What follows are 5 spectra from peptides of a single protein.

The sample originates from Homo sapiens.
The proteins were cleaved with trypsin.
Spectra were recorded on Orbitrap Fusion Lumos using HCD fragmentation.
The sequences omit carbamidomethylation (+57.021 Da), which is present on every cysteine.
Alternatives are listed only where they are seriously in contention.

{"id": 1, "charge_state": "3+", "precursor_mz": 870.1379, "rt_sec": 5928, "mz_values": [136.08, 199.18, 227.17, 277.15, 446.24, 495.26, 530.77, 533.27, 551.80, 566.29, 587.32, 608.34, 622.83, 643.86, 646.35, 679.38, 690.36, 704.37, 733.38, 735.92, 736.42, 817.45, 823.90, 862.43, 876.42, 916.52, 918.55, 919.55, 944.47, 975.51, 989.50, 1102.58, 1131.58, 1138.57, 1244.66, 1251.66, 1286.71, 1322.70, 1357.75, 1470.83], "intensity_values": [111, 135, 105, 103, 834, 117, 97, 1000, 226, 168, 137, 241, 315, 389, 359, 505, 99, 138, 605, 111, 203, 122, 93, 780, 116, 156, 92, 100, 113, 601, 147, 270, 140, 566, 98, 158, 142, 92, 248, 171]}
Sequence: IIPNHELVGELAALYLESISPSSR (confident)
Peak annotations: y4 = 446.24; y5 = 533.27; y6 = 646.35; y7 = 733.38; y8 = 862.43; y9 = 975.51; y10 = 1138.57; y11 = 1251.66; y12 = 1322.70; b2 = 227.17; b6 = 704.37; b7 = 817.45; b8 = 916.52; b10 = 1102.58; b10++ = 551.80; b11++ = 608.34; b12 = 1286.71; b12++ = 643.86; b13 = 1357.75; b13++ = 679.38; b14 = 1470.83; b14++ = 735.92; a2 = 199.18; internal LY = 277.15; internal PNHELV = 690.36; Imm-Y = 136.08

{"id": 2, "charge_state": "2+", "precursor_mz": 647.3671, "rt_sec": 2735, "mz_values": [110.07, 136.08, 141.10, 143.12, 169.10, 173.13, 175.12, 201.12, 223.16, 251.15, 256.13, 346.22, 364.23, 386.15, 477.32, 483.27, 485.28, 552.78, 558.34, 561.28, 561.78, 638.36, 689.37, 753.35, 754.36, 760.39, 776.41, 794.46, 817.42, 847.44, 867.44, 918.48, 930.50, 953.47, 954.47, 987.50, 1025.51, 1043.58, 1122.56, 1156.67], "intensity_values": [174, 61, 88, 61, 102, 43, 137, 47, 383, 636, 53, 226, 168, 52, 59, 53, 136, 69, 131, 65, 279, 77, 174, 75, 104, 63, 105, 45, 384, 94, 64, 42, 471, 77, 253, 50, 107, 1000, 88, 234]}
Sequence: HLLLGSDNGVIR (confident)
Peak annotations: y1 = 175.12; y5 = 558.34; y7 = 760.39; y8 = 817.42; y9 = 930.50; y10 = 1043.58; y11 = 1156.67; b2 = 251.15; b3 = 364.23; b4 = 477.32; b3-H2O = 346.22; a2 = 223.16; precursor-H2O++ = 638.36; Imm-H = 110.07

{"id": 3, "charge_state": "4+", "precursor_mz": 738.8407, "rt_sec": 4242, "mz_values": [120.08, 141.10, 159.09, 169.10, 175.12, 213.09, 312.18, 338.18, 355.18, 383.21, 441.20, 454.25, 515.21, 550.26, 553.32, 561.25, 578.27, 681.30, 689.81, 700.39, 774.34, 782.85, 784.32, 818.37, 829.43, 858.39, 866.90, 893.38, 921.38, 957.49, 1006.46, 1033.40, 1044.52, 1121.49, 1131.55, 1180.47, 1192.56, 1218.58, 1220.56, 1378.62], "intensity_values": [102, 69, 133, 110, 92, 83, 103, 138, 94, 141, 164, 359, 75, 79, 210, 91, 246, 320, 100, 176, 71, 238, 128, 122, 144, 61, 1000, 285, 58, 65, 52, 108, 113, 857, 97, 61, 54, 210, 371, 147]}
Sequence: SIHPDMPDLDVPAWCSSSQEFVAAHR (confident)
Peak annotations: y1 = 175.12; y2 = 312.18; y3 = 383.21; y4 = 454.25; y5 = 553.32; y6 = 700.39; y7 = 829.43; y8 = 957.49; y9 = 1044.52; y10 = 1131.55; y11 = 1218.58; y12 = 1378.62; y12++ = 689.81; y13++ = 782.85; y14++ = 818.37; y15++ = 866.90; y15+++ = 578.27; b3 = 338.18; b5 = 550.26; b6 = 681.30; b8 = 893.38; b9 = 1006.46; b10 = 1121.49; b10++ = 561.25; b11 = 1220.56; y13-NH3++ = 774.34; y15-NH3++ = 858.39; a11 = 1192.56; internal PA-CO = 141.10; internal PA = 169.10; internal PD = 213.09; internal PAW = 355.18; internal PDLD = 441.20; internal PAWC = 515.21; Imm-F = 120.08; Imm-W = 159.09

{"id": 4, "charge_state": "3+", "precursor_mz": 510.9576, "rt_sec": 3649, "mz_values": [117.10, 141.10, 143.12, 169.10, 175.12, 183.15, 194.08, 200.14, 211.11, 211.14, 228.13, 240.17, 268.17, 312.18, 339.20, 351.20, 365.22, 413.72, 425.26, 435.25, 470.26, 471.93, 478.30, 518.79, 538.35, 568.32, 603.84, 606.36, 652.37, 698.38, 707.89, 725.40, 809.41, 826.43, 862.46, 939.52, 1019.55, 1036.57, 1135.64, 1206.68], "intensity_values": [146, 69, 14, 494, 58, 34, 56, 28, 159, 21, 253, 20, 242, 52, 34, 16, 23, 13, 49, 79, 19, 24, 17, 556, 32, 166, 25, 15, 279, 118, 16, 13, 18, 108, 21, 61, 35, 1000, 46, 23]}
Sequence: VQPAVPLQCLLHR (confident)
Peak annotations: y1 = 175.12; y2 = 312.18; y3 = 425.26; y4 = 538.35; y5 = 698.38; y6 = 826.43; y6++ = 413.72; y7 = 939.52; y7++ = 470.26; y8 = 1036.57; y8++ = 518.79; y9 = 1135.64; y9++ = 568.32; y10 = 1206.68; y10++ = 603.84; y11++ = 652.37; y11+++ = 435.25; b2 = 228.13; y6-NH3 = 809.41; y8-NH3 = 1019.55; y12-NH3++ = 707.89; b2-NH3 = 211.11; a2 = 200.14; internal PA-CO = 141.10; internal PA = 169.10; internal PL-CO = 183.15; internal PL = 211.14; internal PAV = 268.17; internal PLQ = 339.20; internal PAVP = 365.22; internal PAVPL = 478.30; internal PAVPLQ = 606.36; internal PLQCLL = 725.40

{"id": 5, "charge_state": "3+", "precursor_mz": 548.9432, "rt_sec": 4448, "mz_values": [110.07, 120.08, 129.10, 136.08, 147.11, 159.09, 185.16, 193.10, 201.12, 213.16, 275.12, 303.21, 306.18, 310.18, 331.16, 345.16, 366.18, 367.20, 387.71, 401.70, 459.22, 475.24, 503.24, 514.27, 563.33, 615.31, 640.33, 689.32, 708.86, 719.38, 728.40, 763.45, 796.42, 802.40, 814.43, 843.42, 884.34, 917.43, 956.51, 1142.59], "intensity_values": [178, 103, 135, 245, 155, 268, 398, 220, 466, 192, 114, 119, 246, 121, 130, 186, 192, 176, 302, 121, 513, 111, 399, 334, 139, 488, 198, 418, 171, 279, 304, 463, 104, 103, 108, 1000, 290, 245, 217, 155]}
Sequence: DLHHWIDLTFGYK (confident)
Peak annotations: y1 = 147.11; y2 = 310.18; y3 = 367.20; y4 = 514.27; y5 = 615.31; y6 = 728.40; y7 = 843.42; y8 = 956.51; y9 = 1142.59; y10++ = 640.33; y11++ = 708.86; b3 = 366.18; b4 = 503.24; b5 = 689.32; b5++ = 345.16; b6 = 802.40; b6++ = 401.70; b7 = 917.43; b7++ = 459.22; y1-H2O = 129.10; a2 = 201.12; a4 = 475.24; internal HH = 275.12; Imm-H = 110.07; Imm-F = 120.08; Imm-Y = 136.08; Imm-W = 159.09

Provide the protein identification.
WD repeat-containing protein 81 (WDR81, Q562E7).